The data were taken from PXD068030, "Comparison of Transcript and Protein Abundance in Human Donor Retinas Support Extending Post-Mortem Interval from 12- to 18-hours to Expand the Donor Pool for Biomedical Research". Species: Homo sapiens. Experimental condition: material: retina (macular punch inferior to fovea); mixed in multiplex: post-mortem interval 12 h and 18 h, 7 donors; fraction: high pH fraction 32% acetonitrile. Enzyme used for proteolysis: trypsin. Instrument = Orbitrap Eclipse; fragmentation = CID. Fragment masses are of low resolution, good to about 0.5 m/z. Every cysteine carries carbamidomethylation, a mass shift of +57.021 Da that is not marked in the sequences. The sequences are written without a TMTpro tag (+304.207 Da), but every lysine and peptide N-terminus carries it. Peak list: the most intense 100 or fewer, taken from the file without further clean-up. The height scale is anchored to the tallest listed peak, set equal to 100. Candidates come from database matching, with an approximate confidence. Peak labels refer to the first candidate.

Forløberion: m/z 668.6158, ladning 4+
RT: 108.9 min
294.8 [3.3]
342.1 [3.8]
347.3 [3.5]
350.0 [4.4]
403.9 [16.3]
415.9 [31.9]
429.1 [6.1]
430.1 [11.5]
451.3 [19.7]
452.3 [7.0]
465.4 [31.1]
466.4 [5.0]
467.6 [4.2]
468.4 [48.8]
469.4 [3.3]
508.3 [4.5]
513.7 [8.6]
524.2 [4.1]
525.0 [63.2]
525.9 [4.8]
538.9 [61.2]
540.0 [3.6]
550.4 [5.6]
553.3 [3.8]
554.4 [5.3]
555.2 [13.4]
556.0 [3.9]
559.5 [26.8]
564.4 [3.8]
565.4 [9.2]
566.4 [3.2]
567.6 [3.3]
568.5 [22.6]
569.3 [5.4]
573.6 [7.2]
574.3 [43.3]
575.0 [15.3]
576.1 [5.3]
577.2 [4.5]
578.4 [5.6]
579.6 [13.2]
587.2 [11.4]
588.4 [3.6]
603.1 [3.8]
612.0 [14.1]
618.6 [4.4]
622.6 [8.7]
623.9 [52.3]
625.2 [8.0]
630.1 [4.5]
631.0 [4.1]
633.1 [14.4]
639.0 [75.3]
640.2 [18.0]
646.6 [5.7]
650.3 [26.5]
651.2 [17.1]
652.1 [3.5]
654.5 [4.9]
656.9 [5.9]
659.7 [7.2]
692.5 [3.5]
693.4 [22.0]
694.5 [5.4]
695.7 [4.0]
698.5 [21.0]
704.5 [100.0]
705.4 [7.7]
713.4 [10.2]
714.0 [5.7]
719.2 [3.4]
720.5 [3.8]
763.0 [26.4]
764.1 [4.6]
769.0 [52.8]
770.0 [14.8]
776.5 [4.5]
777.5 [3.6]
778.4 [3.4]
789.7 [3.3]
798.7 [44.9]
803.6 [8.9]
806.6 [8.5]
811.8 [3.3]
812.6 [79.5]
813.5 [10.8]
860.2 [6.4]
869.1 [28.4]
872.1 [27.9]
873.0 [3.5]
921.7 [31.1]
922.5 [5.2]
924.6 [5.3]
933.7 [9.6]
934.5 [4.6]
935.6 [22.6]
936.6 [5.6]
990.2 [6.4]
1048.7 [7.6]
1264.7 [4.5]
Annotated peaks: 451.3 -> y1 +K, 415.9 -> y4++ +NQH, 465.4 -> y5++ +V, 538.9 -> y6++ +F, 574.3 -> y7++ +A, 639.0 -> y8++ +E, 704.5 -> y9++ +M, 769.0 -> y10++ +E, 812.6 -> y11++ +S, 869.1 -> y12++ +L, 933.7 -> y13++ +E, 990.2 -> y14++ +L, 565.4 -> b2 +FL, 693.4 -> b3 +Q, 806.6 -> b4 +L, 403.9 -> b4++, 935.6 -> b5 +E, 468.4 -> b5++, 1048.7 -> b6 +L, 525.0 -> b6++, 568.5 -> b7++ +S, 1264.7 -> b8 +E, 633.1 -> b8++, 763.0 -> b10++ +ME, 798.7 -> b11++ +A, 872.1 -> b12++ +F, 921.7 -> b13++ +V, 803.6 -> y11-H2O++, 623.9 -> b8-H2O++, 698.5 -> b9++ or y3-H2O, 566.4 -> b2 iso1, 694.5 -> b3 iso1, 936.6 -> b5 iso1
Putative peptide: FLQLELSEMEAFVNQHK 0.99
PTMs: only the fixed ones
Error: +0.2 ppm
Share of listed intensity explained: 68%
Backbone bonds with an ion: 13 of 16
Organism: Homo sapiens